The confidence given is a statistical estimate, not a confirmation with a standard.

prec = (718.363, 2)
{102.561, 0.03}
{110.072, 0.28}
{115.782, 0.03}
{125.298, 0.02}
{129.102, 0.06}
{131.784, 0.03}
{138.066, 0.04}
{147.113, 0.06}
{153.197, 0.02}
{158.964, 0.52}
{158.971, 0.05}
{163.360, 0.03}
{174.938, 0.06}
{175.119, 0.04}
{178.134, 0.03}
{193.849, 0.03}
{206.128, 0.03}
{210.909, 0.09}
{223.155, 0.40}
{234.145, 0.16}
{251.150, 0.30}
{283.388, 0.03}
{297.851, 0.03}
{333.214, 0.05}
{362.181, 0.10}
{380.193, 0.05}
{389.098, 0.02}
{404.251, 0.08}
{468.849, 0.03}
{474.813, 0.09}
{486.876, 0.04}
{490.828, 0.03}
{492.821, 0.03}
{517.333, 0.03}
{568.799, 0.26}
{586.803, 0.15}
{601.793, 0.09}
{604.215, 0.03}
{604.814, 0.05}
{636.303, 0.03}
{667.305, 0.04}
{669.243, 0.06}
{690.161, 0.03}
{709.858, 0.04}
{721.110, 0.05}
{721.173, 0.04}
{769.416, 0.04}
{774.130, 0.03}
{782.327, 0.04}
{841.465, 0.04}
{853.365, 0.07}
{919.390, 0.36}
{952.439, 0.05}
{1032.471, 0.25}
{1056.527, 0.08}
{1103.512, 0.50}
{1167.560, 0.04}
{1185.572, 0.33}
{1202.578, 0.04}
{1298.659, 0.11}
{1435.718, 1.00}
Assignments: {"1435.718": "precursor", "1103.512": "b10", "223.155": "a2", "919.390": "b8", "1185.572": "y11", "251.150": "b2", "110.072": "immonium H", "1032.471": "b9", "234.145": "y2", "1298.659": "y12", "362.181": "b3-18", "601.793": "b11(2+)", "1056.527": "y10", "404.251": "y4", "129.102": "y1-18", "147.113": "y1", "380.193": "b3", "333.214": "y3", "1167.560": "y11-18", "667.305": "b6", "1202.578": "b11", "769.416": "y7", "517.333": "y5", "636.303": "b12-18(2+)"}
Likeliest peptide: HIESEAHDIAVSK (prob. 99%)
PTMs: none | Calculated mass: 1434.7103 Da | Explained intensity: 66% | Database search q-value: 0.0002 | Precursor neutral mass: 1434.711 Da | Residues whose order the peaks leave open: S4-A6, H7-D8

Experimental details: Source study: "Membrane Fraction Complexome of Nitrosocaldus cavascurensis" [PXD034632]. This one is from Candidatus Nitrosocaldus cavascurensis. Recorded for this sample: material: cell membrane fraction; medium: freshwater medium with 1 mM ammonium chloride and 1 mM pyruvate; setting: bioreactor batch culture at 68 °C, pH 7.0; extract: n-dodecyl-beta-D-maltoside solubilized membrane proteins, blue-native PAGE gel bands. The proteins had been digested by trypsin. Acquired on Q Exactive HF. These are deconvoluted peaks, so an ion of higher charge, the precursor included, can appear at its 1+ m/z.